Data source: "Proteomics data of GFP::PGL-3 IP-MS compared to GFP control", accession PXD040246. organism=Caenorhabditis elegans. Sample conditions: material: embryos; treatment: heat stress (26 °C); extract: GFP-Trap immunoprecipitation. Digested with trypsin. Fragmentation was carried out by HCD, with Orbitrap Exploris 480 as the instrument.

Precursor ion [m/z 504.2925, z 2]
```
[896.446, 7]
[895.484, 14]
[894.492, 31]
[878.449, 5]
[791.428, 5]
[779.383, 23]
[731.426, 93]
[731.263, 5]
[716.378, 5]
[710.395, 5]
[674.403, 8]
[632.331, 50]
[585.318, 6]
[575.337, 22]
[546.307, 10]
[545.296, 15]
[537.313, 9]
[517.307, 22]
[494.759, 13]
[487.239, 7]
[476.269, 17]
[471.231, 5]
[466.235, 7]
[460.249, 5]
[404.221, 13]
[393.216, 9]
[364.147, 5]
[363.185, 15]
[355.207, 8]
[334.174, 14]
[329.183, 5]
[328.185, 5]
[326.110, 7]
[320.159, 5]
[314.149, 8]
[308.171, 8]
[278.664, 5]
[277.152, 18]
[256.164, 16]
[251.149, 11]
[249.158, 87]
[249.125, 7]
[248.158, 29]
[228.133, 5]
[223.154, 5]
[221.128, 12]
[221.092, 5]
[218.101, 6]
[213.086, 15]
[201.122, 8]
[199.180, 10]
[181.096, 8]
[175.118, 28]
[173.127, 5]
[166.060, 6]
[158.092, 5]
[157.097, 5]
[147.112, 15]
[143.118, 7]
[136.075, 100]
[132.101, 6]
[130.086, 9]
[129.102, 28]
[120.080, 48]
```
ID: LYGVVLDTK - 99%
Molecular formula: C47H78N10O14 | Calculated mass: 1006.5699 Da | Error: +0.5 ppm | Bonds covered: 8 of 8 | From protein: Ack-related non-receptor tyrosine kinase (ark-1, G5EBZ8) | Residues: 178-186 | Residues whose order the peaks leave open: none
Peak annotations:
Y immonium	136.075
y(7)	731.426
a(2)	249.158
y(8)	894.492
y(2)	248.158
y(1)-H2O	129.102
y(5)	575.337
b(2)	277.152
y(4)	476.269
internal GVV	256.164
y(3)	363.185
y(1)	147.112
b(3)	334.174
y(1)-NH3	130.086
y(6)	674.403
internal YG	221.092
internal VLD	328.185
internal GV	157.097
internal YGV	320.159